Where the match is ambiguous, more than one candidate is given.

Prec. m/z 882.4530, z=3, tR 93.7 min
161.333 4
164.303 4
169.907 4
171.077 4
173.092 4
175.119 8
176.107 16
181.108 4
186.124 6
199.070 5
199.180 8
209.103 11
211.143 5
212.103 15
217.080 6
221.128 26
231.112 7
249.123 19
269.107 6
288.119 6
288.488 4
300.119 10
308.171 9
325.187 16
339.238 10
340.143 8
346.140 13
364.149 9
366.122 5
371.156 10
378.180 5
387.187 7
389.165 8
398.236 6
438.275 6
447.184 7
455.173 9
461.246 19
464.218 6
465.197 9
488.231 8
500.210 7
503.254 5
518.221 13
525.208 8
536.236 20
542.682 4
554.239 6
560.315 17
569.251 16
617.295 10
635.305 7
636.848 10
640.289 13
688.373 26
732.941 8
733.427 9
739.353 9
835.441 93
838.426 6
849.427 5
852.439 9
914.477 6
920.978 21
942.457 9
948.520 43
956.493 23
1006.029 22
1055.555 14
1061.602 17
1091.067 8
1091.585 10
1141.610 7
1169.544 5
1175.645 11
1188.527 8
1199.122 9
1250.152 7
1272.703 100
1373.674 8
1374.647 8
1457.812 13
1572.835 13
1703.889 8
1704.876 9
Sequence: FTDTAVVAHMDGKPNLIFQVANTR
Conf.: secure, 99%
Runners-up: none close
Monoisotopic mass: 2644.3432 Da
Share of listed intensity explained: 76%
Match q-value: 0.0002
Protein match: Inward rectifier potassium channel 13 (KCNJ13, O60928)
Location: 172-195
Taxon: Homo sapiens
Order taken from the database: F1-T2, G12-K13, A21-T23
Peak identities: TA internal 173.092 | y1 175.119 | AH-28 internal 181.108 | GK internal 186.124 | TD-18 internal 199.070 | AH internal 209.103 | PN internal 212.103 | TD internal 217.080 | a2 221.128 | b2-18 231.112 | b2 249.123 | HM internal 269.107 | DTA internal 288.119 | VAH internal 308.171 | PNL internal 325.187 | AHM internal 340.143 | b3-18 346.140 | b3 364.149 | DTAV internal 387.187 | TDTA internal 389.165 | b4-18 447.184 | AHMD internal 455.173 | y4 461.246 | b4 465.197 | b5-18 518.221 | b5 536.236 | y5 560.315 | b6-18 617.295 | b6 635.305 | y11^2 636.848 | y6 688.373 | y7 835.441 | b16^2 849.427 | y15^2 852.439 | a9 914.477 | y16^2 920.978 | b9 942.457 | y8 948.520 | y17^2 956.493 | y18^2 1006.029 | y19^2 1055.555 | y9 1061.602 | y20^2 1091.067 | y21^2 1141.610 | y10 1175.645 | b11 1188.527 | y22^2 1199.122 | y11 1272.703 | b13 1373.674 | y13 1457.812 | y14 1572.835 | y15 1703.889

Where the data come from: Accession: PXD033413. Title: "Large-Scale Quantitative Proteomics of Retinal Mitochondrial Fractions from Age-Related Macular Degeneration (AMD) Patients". The sample comes from Homo sapiens. Conditions of this sample: material: retinal pigment epithelium, organelle-enriched fraction; clinical group: early AMD (Minnesota Grading System stage 2). The proteins had been digested by trypsin. Data were collected on Orbitrap Fusion Lumos.